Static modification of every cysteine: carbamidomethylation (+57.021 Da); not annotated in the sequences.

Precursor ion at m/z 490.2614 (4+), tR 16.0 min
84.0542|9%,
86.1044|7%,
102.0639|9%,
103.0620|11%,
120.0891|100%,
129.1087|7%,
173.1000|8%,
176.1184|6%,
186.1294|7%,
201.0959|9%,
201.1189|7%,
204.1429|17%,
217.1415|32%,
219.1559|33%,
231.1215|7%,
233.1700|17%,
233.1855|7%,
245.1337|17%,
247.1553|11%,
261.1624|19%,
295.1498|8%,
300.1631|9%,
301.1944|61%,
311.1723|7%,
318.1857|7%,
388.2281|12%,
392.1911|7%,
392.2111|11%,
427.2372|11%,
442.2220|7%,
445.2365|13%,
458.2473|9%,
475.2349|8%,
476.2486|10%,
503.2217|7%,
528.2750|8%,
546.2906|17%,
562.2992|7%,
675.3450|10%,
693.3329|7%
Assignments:
261.1624 → b2
546.2906 → y6
445.2365 → y5
427.2372 → y5-18
675.3450 → y7-18
476.2486 → b4
458.2473 → b4-18
528.2750 → y6-18
Hits:
1) FLSQPFFVAEVFTGSPGK | toss-up

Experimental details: Conditions of this sample: organism: Helicobacter pylori. Digestion protease: trypsin.